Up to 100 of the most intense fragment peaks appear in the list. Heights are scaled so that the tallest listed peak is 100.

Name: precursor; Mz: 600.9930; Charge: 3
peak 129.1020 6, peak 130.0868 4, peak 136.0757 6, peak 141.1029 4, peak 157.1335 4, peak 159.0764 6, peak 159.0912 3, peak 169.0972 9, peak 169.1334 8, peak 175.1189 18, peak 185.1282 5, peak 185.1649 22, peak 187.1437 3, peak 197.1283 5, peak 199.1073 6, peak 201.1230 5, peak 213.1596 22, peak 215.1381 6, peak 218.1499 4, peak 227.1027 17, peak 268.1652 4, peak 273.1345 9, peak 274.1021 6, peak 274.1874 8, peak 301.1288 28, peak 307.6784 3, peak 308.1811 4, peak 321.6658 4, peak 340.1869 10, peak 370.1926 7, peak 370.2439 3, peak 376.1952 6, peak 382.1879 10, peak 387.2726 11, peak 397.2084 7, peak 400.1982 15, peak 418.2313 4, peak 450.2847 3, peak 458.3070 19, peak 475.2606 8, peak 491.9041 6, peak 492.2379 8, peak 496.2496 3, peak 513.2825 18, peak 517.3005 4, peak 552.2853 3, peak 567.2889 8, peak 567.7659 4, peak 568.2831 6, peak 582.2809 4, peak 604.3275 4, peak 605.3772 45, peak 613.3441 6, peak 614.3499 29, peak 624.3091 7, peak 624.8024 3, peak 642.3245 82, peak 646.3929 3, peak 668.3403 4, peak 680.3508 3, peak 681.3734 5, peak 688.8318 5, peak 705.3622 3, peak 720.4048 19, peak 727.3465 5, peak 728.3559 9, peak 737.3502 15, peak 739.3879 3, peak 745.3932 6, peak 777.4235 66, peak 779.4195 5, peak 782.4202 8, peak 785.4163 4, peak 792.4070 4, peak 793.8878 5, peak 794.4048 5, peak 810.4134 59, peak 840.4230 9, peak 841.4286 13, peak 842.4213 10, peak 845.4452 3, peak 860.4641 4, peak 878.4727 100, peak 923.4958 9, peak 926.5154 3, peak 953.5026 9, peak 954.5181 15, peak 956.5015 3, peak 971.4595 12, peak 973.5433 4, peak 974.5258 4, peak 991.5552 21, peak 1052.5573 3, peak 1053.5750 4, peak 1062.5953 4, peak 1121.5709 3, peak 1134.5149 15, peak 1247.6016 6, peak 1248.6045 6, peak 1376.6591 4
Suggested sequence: HYVLEPAITGDFAIVR
Chance of being right: 0.99
Mods: none | Elemental formula: C84H129N21O23 | Share of listed intensity explained: 67% | Bond coverage: 14 of 15 | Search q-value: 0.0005 | Observed mass: 1799.957 Da
Identified fragments:
* 878.4727 = y8
* 642.3245 = b5
* 777.4235 = y7
* 810.4134 = b7
* 605.3772 = y5
* 301.1288 = b2
* 185.1649 = VL-CO internal
* 213.1596 = VL internal
* 991.5552 = y9
* 458.3070 = y4
* 720.4048 = y6
* 175.1189 = y1
* 513.2825 = b4
* 227.1027 = EP internal
* 400.1982 = b3
* 387.2726 = y3
* 340.1869 = LEP internal
* 382.1879 = b3-H2O
* 923.4958 = b8
* 273.1345 = a2
* 169.0972 = PA internal
* 782.4202 = a7
* 274.1874 = y2
* 624.3091 = b5-H2O
* 370.1926 = b6^2
* 274.1021 = TGD internal
* 136.0757 = Imm-Y
* 159.0764 = TG internal
* 199.1073 = EP-CO internal
* 215.1381 = IT internal
* 197.1283 = IT-H2O internal
* 185.1282 = AI internal
* 973.5433 = y9-H2O
* 321.6658 = b5^2
* 157.1335 = AI-CO internal
* 1062.5953 = y10
* 141.1029 = PA-CO internal
* 792.4070 = b7-H2O
* 860.4641 = y8-H2O
* 974.5258 = y9-NH3
* 187.1437 = IT-CO internal
* 370.2439 = y3-NH3

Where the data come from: Environmental isolates cultivated from high-altitude Andean lakes were identified by tandem mass spectrometry proteotyping and compared with 16S rRNA gene sequencing. This dataset holds the shotgun proteome of isolate SS13, a potential new genus related to Chromatiaceae/Alteromonadaceae, searched against a Rheinheimera pan-proteome and its own genome-derived database. Sample details: organism: unclassified Chromatiaceae bacterium; strain: isolate SS13; material: cells. Digestion was done with trypsin. Tandem mass spectra were obtained on Q Exactive HF.